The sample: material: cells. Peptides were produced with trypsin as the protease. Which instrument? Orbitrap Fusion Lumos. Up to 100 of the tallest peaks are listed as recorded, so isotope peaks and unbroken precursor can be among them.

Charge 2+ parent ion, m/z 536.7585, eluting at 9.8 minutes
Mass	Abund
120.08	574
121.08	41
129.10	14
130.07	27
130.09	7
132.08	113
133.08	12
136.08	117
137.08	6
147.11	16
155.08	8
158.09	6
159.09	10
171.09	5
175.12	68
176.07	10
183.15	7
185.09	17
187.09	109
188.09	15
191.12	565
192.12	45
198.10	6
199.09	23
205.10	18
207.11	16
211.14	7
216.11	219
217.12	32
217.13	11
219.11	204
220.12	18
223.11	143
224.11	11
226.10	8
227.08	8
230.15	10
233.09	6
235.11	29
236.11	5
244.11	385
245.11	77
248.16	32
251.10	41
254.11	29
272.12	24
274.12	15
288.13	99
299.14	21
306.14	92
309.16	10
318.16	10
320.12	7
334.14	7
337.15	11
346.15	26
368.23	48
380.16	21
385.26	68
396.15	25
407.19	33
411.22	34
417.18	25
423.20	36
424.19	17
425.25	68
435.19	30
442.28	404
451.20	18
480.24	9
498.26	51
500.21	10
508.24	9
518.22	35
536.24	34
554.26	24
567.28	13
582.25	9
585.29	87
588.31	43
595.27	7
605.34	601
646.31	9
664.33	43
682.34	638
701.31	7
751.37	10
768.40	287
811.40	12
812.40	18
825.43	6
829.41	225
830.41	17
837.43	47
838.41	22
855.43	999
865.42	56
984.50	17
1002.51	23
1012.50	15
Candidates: {"GWFPSSYTK": "99%"}
Elemental formula: C52H69N11O14
Calculated mass: 1071.5025 Da
Precursor mass error: -0.1 ppm
Observed mass: 1071.502 Da
Assigned peaks: 147.11 -> y1 | 248.16 -> y2 | 411.22 -> y3 | 498.26 -> y4 | 585.29 -> y5 | 682.34 -> y6 | 829.41 -> y7 | 244.11 -> b2 | 129.10 -> y1-18 | 130.09 -> y1-17 | 230.15 -> y2-18 | 480.24 -> y4-18 | 567.28 -> y5-18 | 664.33 -> y6-18 | 811.40 -> y7-18 | 226.10 -> b2-18 | 216.11 -> a2 | 254.11 -> int PSS-18 | 272.12 -> int PSS | 435.19 -> int PSSY | 536.24 -> int PSSYT | 120.08 -> Imm-F | 136.08 -> Imm-Y | 159.09 -> Imm-W | 121.08 -> Imm-F iso1 | 137.08 -> Imm-Y iso1 | 217.12 -> a2 iso1 | 245.11 -> b2 iso1 | 830.41 -> y7 iso1